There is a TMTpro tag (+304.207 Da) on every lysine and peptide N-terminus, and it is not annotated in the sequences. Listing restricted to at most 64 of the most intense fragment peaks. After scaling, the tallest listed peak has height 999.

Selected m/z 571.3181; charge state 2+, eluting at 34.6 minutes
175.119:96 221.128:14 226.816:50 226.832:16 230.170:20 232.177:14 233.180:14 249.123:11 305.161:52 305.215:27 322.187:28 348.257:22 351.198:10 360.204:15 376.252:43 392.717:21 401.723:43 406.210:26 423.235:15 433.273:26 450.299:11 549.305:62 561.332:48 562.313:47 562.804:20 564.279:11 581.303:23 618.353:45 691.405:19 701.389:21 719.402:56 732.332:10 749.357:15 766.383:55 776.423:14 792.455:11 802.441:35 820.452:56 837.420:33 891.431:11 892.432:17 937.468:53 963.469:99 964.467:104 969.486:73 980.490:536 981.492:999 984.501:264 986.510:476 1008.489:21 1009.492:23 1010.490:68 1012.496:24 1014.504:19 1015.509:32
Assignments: 175.119 (y1 +R), 322.187 (y2 +F), 423.235 (y3 +T), 581.303 (y5 +GT), 766.383 (y7 +GQ), 376.252 (b1 +A), 433.273 (b2 +G), 561.332 (b3 +Q), 618.353 (b4 +G), 719.402 (b5 +T), 820.452 (b6 +T), 305.161 (y2-NH3), 406.210 (y3-NH3), 564.279 (y5-NH3), 749.357 (y7-NH3), 701.389 (b5-H2O), 802.441 (b6-H2O), 348.257 (a1), 691.405 (a5), 792.455 (a6), 562.313 (parent-H2O²⁺), 562.804 (parent-NH3²⁺), 305.215 (cleaved tag)
Sequences that fit:
  AGQGTTFR (99%)
Modified residues: only the fixed ones | Molecular formula: C43[13C]7H81N13[15N]2O15 | Precursor error: +0.4 ppm | Share of listed intensity explained: 20% | Bond coverage: 7 of 7 | Protein match: histidine kinase (cheA, Q6MHS1) | Protein positions: 498-505 | Organism: Bdellovibrio bacteriovorus | Precursor neutral mass: 1140.622 Da | Residues whose order the peaks leave open: none

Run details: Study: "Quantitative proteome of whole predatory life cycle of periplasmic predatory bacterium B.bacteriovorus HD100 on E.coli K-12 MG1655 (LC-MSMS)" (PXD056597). Species of origin: Bdellovibrio bacteriovorus HD100. Proteins were cut into peptides with trypsin. Spectra from Orbitrap Fusion Lumos.